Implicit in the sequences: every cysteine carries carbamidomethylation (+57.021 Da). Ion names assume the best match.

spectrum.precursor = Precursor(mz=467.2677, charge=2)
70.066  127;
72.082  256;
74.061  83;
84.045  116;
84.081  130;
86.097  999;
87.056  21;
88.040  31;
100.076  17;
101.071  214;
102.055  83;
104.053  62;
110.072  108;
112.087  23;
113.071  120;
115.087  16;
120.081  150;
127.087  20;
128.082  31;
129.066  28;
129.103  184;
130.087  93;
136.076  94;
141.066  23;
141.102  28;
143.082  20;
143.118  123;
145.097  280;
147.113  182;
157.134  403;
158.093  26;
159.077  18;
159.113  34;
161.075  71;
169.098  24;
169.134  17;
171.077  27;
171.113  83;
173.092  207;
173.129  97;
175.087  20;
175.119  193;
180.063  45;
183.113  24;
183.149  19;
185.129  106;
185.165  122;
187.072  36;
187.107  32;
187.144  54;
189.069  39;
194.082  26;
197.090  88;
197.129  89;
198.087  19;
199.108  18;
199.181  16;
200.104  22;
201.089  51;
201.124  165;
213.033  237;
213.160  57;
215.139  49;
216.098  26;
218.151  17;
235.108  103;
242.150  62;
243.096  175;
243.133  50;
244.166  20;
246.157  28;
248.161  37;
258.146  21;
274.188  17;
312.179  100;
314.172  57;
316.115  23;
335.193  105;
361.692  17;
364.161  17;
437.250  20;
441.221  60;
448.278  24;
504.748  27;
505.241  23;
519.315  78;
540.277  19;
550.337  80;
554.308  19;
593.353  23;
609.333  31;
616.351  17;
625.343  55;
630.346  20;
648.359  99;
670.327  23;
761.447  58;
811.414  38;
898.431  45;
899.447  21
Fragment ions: y1 +K 147.11 | y2 +T 248.16 | y3 +S 335.19 | y4 +I 448.28 | y5 +A 519.32 | y6 +E 648.36 | y7 +I 761.45 | b2 +TA 173.09 | y1-H2O 129.10 | y1-NH3 130.09 | y6-H2O 630.35 | a1 74.06 | a2 145.10 | internal-AIE 314.17 | immonium E-H2O 84.05 | immonium K-NH3 84.08 | immonium L/I 86.10 | immonium E 102.06
Rank 1: TAIEAISTK (99%)
Monoisotopic mass: 932.5179 Da
Explained intensity: 36%
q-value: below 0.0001
Species: Caenorhabditis elegans
Measured neutral mass: 932.521 Da
Order not shown by the fragments: T1-A2

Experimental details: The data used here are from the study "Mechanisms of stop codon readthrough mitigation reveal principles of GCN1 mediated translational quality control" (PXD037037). Organisms in this study: Caenorhabditis elegans and Homo sapiens. Protein digestion was performed with trypsin. Acquired on Q Exactive HF with HCD.